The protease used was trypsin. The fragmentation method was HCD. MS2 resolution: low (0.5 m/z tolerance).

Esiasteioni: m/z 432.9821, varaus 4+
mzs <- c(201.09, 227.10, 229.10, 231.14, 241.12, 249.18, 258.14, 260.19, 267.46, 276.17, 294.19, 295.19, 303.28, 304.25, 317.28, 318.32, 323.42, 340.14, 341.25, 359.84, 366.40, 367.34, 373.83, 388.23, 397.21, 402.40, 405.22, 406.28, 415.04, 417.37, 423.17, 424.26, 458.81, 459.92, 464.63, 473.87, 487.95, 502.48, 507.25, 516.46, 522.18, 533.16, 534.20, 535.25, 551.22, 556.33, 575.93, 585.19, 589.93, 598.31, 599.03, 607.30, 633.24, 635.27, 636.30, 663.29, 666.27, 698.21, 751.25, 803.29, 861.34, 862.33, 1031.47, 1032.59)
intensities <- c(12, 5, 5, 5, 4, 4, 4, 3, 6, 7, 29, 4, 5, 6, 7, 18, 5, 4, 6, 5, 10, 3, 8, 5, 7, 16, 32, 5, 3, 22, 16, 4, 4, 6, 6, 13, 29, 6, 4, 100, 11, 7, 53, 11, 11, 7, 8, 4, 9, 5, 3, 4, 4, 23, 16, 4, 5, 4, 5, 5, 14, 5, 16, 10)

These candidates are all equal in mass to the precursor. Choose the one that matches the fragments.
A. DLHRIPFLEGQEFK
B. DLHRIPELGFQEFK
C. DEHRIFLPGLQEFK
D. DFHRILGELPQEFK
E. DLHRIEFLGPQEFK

Answer: B
Matched fragment ions of the b and y series: 12 for A, 16 for B, 7 for C, 8 for D and 12 for E.

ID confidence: 0.99
Interpreted peaks: b9++ at 516.46 | y4-NH3 at 534.20 | y3-H2O at 405.22 | y2 at 294.19 | b8++ at 487.95 | b5 at 635.27 | b5++ at 318.32 | y3 at 423.17 | b9 at 1031.47 | b7 at 861.34 | a2 at 201.09 | b4 at 522.18 | y4 at 551.22 | y4-NH3 iso1 at 535.25 | b9 iso1 at 1032.59 | b10++ at 589.93 | y4-H2O at 533.16 | y3-H2O iso1 at 406.28 | b7 iso1 at 862.33 | b2 at 229.10 | a5 at 607.30 | y3 iso1 at 424.26 | y5 at 698.21